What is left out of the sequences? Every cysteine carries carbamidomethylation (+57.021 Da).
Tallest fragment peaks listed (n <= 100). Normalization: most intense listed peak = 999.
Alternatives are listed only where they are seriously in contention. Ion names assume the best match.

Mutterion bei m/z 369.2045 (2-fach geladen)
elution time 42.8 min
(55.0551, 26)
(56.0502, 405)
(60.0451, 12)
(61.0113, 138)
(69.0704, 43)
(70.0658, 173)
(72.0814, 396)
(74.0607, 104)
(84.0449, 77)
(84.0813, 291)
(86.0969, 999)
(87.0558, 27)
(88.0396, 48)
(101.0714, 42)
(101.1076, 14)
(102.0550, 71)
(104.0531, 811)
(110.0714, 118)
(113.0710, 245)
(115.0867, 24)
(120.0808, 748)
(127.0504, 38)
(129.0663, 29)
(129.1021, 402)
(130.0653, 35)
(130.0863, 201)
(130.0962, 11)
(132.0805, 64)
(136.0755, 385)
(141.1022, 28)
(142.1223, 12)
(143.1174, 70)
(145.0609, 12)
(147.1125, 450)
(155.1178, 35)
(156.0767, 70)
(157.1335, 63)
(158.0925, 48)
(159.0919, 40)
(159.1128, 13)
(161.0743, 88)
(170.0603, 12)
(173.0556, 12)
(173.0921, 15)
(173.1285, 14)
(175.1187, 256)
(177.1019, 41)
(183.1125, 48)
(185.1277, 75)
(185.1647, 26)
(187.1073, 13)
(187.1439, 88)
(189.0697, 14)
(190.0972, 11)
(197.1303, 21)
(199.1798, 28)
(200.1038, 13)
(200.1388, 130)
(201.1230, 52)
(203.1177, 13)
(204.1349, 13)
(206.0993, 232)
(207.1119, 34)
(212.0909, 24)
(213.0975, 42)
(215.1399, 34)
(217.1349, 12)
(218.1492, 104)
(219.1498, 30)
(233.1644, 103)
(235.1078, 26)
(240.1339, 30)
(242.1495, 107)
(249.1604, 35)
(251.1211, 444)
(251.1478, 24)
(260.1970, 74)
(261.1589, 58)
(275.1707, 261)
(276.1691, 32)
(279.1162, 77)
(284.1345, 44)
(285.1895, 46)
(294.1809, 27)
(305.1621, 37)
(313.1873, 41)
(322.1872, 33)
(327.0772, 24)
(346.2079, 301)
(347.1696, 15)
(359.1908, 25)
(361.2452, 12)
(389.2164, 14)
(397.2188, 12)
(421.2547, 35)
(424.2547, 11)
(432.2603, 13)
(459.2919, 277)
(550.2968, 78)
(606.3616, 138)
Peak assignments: y(1) +K 147.1125, y(2) +A 218.1492, y(3) +G 275.1707, y(4) +A 346.2079, y(5) +L 459.2919, y(6) +F 606.3616, b(2) +MF 279.1162, y(1)-H2O 129.1021, y(1)-NH3 130.0863, y(2)-H2O 200.1388, y(2)-NH3 201.1230, a(2) 251.1211, AG-CO internal 101.0714, AG internal 129.0663, LA-CO internal 157.1335, LA internal 185.1277, AGA internal 200.1038, FL-CO internal 233.1644, LAG internal 242.1495, FL internal 261.1589, LAGA internal 313.1873, FLAG internal 389.2164, imm. K-NH3 84.0813, imm. L/I 86.0969, imm. K 101.1076, imm. M 104.0531, imm. F 120.0808, y(2) 13C 219.1498
Candidate: MFLAGAK (confidence 99%)
Mods: none; Chemical formula: C34H56N8O8S; Calculated monoisotopic mass: 736.3942 Da; Explained intensity: 58%; Backbone bonds with an ion: 6 of 6; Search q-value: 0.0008; Order not shown by the fragments: none

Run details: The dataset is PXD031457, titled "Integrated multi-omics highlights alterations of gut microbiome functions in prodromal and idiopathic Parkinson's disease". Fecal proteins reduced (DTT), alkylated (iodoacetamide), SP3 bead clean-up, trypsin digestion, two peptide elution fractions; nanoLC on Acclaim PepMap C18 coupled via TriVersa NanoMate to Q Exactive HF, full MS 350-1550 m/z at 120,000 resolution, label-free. Conditions of this sample: organism: human gut metagenome; material: feces. The protease used was trypsin. Mass spectrometer used: Q Exactive HF.